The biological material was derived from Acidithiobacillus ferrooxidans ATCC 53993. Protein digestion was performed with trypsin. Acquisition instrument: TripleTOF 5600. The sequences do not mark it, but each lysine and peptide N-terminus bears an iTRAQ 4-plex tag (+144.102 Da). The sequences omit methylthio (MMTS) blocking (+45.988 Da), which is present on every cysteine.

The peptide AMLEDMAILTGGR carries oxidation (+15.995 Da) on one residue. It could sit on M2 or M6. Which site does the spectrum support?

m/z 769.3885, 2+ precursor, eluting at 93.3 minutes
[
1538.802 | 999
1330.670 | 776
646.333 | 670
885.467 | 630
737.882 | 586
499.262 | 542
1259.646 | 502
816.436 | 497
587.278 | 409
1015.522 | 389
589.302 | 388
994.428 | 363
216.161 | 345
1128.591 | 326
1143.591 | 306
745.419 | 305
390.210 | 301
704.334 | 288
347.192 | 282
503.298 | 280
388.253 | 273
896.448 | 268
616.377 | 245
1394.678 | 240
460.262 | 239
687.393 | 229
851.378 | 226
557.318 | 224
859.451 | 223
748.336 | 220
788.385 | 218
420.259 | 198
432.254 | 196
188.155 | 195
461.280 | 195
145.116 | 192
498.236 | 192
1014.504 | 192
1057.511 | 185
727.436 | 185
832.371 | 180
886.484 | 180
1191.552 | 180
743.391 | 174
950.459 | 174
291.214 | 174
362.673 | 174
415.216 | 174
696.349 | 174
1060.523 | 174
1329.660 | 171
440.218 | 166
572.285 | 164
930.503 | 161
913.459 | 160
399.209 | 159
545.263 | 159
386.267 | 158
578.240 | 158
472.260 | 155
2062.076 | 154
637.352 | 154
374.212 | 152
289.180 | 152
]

It sits on M6: AMLEDM[+15.9949]AILTGGR. The ion evidence from b2 at 347.192, b4 at 589.302 and b5 at 704.334 matches a modified M6 and not a modification on M2.

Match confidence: 0.99
Interpreted peaks:
347.192: b2
390.210: y4
460.262: b3
503.298: y5
589.302: b4
616.377: y6
704.334: b5
816.436: y8-18
851.378: b6
1060.523: y10-18